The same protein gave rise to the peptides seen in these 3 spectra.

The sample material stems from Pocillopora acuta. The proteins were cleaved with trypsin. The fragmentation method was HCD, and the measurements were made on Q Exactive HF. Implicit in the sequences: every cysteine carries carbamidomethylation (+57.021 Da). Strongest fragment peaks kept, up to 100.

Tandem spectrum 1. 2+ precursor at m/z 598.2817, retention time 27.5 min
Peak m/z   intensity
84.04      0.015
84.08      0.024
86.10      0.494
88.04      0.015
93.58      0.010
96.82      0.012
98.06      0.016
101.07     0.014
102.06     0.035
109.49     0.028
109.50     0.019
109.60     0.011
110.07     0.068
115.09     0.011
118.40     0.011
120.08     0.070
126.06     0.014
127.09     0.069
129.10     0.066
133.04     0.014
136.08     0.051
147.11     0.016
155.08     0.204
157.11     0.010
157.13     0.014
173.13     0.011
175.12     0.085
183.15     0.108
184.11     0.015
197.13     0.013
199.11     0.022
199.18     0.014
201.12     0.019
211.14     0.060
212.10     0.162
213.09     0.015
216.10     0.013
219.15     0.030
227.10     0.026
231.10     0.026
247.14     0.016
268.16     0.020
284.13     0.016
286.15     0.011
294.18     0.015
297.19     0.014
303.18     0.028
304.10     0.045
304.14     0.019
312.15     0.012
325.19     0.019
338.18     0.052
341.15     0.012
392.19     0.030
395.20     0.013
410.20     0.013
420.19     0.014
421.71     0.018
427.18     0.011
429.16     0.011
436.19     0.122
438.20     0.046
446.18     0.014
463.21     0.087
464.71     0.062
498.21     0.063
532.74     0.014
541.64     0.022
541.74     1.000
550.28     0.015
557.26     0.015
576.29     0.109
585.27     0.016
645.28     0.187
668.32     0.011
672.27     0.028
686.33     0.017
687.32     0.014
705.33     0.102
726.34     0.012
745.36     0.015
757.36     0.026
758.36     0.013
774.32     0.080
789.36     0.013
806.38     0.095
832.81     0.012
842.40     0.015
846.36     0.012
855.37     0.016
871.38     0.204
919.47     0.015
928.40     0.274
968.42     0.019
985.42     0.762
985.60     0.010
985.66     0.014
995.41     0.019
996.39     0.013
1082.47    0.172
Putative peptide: IPGGPEFCYR
Confidence in the match: almost certain, 99%
Not ruled out: none
Matched peaks: imm(E-H2O) at 84.04, imm(L/I) at 86.10, imm(E) at 102.06, imm(F) at 120.08, internal PG-CO at 127.09, imm(C(cam)) at 133.04, imm(Y) at 136.08, internal PG at 155.08, y1-H2O at 157.11, y1 at 175.12, a2 at 183.15, internal PE-CO at 199.11, b2 at 211.14, internal PGG at 212.10, internal PE at 227.10, b3 at 268.16, internal GPE at 284.13, a4 at 297.19, b4 at 325.19, y2 at 338.18, y6-H2O++ at 427.18, y6++ at 436.19, internal PGGPE at 438.20, y7++ at 464.71, y3 at 498.21, y9-H2O++ at 532.74, y9++ at 541.74, internal PGGPEF at 585.27, y4 at 645.28, y5 at 774.32, y6 at 871.38, y7 at 928.40, y8 at 985.42, y9 at 1082.47

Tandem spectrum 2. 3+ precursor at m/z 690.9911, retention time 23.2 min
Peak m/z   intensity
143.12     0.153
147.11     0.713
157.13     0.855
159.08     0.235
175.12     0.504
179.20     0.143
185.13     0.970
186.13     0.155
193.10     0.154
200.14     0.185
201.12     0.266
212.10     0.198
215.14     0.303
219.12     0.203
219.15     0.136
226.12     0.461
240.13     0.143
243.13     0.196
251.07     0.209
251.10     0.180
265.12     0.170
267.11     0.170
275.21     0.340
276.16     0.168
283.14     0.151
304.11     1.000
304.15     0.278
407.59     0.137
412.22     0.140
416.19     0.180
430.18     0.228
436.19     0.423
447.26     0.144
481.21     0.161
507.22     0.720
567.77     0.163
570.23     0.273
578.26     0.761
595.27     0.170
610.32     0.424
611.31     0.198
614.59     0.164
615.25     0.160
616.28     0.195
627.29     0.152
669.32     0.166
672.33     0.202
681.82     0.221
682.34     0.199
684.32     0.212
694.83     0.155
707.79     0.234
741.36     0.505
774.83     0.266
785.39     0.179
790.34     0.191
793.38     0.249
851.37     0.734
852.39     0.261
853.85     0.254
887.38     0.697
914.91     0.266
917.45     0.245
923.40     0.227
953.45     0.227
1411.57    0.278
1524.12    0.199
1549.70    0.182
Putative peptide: ALLPQHDESTQCLAACEK
Confidence in the match: almost certain, 99%
Not ruled out: none
Matched peaks: y1 at 147.11, a2 at 157.13, b2 at 185.13, y2 at 276.16, y3 at 436.19, y8-H2O++ at 481.21, y4 at 507.22, y5 at 578.26, b12-H2O++ at 681.82, y13++ at 774.83, y7 at 851.37, y15++ at 887.38, y12 at 1411.57

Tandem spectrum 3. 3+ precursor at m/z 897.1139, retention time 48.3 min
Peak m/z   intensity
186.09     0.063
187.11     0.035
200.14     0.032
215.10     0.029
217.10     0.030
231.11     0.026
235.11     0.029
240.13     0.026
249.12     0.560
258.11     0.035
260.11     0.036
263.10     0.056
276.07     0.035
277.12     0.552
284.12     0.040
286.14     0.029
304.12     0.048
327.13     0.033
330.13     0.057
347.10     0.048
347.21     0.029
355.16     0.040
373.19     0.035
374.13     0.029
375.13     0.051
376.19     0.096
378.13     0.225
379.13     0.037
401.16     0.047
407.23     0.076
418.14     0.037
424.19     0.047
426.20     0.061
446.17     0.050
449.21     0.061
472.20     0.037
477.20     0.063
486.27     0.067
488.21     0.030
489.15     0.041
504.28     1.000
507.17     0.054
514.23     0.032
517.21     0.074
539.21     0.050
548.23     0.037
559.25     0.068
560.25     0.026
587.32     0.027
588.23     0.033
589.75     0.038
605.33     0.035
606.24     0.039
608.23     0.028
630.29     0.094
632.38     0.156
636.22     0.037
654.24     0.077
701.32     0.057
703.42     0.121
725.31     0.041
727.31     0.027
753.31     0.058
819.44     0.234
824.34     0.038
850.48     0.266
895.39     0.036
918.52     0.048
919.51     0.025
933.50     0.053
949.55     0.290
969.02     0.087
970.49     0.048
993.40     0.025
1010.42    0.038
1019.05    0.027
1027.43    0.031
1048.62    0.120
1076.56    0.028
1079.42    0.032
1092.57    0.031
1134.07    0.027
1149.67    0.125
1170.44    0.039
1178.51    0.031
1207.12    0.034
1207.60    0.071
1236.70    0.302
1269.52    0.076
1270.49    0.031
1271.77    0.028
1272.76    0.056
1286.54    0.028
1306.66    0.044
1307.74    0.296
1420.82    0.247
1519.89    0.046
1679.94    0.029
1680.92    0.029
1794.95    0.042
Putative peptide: FEFDDVAADCVLASTVVFAKPPYK
Confidence in the match: almost certain, 99%
Not ruled out: none
Matched peaks: internal DV-CO at 187.11, internal AK at 200.14, internal DV at 215.10, internal FD-CO at 235.11, a2 at 249.12, internal AAD at 258.11, internal CV at 260.11, internal FD at 263.10, internal DC at 276.07, b2 at 277.12, internal DVA at 286.14, internal DDV at 330.13, internal ADC at 347.10, internal FAK at 347.21, internal CVL at 373.19, internal DCV at 375.13, internal FDD at 378.13, y3 at 407.23, internal AADC at 418.14, b3 at 424.19, internal FDDV at 477.20, y4-H2O at 486.27, y4 at 504.28, internal EFDD at 507.17, b4 at 539.21, y5 at 632.38, b5-H2O at 636.22, b5 at 654.24, y6 at 703.42, a6 at 725.31, b6 at 753.31, b7 at 824.34, y7 at 850.48, b8 at 895.39, y17++ at 933.50, y8 at 949.55, y18++ at 969.02, b9 at 1010.42, y9 at 1048.62, y10 at 1149.67, b10 at 1170.44, y22++ at 1207.12, y11 at 1236.70, b11 at 1269.52, y12 at 1307.74, y13 at 1420.82, y14 at 1519.89, y15 at 1679.94, y16 at 1794.95

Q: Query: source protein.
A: Uncharacterized protein (pdam_00002946, A0A3M6U8U5, Pocillopora damicornis).

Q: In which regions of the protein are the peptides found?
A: ALLPQHDESTQCLAACEK (55-72), FEFDDVAADCVLASTVVFAKPPYK (92-115), IPGGPEFCYR (144-153).

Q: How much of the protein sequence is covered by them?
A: Of the 177 residues in the protein, the peptides cover 52, or 29%.